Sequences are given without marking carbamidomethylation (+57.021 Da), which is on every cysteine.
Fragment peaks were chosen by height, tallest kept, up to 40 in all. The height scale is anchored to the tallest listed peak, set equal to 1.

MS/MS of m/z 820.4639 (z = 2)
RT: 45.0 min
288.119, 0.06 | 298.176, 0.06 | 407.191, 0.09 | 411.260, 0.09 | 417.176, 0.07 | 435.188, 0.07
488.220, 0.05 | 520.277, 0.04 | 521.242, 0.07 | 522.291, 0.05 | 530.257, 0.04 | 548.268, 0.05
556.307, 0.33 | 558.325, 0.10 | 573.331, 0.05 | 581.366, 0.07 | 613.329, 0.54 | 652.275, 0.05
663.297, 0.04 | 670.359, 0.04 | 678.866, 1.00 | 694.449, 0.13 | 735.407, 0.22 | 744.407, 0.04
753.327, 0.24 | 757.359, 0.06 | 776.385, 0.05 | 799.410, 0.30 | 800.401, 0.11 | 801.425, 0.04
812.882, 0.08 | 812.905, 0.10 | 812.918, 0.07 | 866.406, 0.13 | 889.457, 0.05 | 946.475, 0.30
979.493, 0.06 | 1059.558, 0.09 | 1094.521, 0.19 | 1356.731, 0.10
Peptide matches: {"GIIPSLIFWGPPGTGK": "90%"}
Mods: none | Share of listed intensity explained: 64% | Bond coverage: 7 of 15 | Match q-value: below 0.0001 | Precursor neutral mass: 1638.913 Da | Order taken from the database: G1-I2, P4-L6, P11-K16
Fragment ions:
y13 2+	678.866
y7	613.329
y6	556.307
y8	799.410
y9	946.475
y14 2+	735.407
b7	694.449
y13	1356.731
int. PSLIF	558.325
y10	1059.558
int. IIPS	411.260
b6	581.366
int. IPS	298.176
int. PSLIFW	744.407
y13-NH3 2+	670.359
Likely also present: ESAFIDLLTMEMNK (2+), giving b3 288.119, b4 435.188, b5 548.268, y5 652.275, b6 663.297, y6 753.327, b7 776.385, y7 866.406, y8 979.493, y9 1094.521

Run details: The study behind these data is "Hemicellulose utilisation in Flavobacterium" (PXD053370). The sample originates from Flavobacterium sp. F52. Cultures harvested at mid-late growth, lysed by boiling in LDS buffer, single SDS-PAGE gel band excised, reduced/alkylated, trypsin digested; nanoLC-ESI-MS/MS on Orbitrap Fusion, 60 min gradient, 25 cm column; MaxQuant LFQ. Sample conditions: material: whole cells; medium: minimal A medium with glucose. Digestion enzyme: trypsin. Spectrometer: Orbitrap Fusion.